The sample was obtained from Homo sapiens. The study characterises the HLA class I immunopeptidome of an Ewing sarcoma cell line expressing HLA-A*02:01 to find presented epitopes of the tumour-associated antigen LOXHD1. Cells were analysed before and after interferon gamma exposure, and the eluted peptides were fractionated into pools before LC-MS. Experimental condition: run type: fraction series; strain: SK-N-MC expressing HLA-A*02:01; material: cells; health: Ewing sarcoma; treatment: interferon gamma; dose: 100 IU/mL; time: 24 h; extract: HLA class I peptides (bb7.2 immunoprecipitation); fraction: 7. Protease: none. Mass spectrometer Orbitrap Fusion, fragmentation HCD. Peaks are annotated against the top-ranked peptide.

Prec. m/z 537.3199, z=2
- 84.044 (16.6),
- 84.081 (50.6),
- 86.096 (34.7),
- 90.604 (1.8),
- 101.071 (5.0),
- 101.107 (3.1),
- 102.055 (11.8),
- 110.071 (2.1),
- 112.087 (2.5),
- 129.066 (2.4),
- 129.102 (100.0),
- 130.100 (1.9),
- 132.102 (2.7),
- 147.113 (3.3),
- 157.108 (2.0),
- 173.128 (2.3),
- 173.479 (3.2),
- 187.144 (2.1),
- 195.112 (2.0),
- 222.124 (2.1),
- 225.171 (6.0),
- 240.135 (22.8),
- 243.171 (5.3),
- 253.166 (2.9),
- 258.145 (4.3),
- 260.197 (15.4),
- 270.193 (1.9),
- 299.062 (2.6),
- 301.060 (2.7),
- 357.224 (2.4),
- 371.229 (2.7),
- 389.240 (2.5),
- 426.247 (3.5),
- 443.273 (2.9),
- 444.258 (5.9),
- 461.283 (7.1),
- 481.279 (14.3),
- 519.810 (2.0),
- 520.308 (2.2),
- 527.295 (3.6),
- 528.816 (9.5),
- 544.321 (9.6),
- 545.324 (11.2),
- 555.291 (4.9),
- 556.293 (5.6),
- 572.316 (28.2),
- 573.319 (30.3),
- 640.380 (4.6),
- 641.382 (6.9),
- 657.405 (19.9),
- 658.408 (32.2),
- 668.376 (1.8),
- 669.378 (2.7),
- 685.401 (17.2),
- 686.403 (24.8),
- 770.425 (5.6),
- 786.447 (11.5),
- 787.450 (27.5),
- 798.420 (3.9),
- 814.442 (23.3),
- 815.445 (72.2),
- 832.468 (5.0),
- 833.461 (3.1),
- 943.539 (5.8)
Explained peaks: y1 +L at 132.102; y2 +K at 260.197; y3 +E at 389.240; b2 +RL at 270.193; b3 +S at 357.224; b4 +S at 444.258; b5 +Q at 572.316; b6 +I at 685.401; b7 +E at 814.442; y2-NH3 at 243.171; y3-H2O at 371.229; b2-NH3 at 253.166; b4-H2O at 426.247; b5-NH3 at 555.291; b6-NH3 at 668.376; a5 at 544.321; a6 at 657.405; a7 at 786.447; immonium E-H2O at 84.044; immonium K-NH3 at 84.081; immonium L/I at 86.096; immonium Q at 101.071; immonium K at 101.107; immonium E at 102.055; immonium R-NH3 at 112.087
Matches:
  RLSSQIEKL (prob. 99%)
Calculated mass: 1072.6241 Da | Share of listed intensity explained: 39% | Cleavages seen: 7 of 8 | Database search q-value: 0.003 | Neutral mass: 1072.625 Da | Order not fixed by the main ion series: R1-L2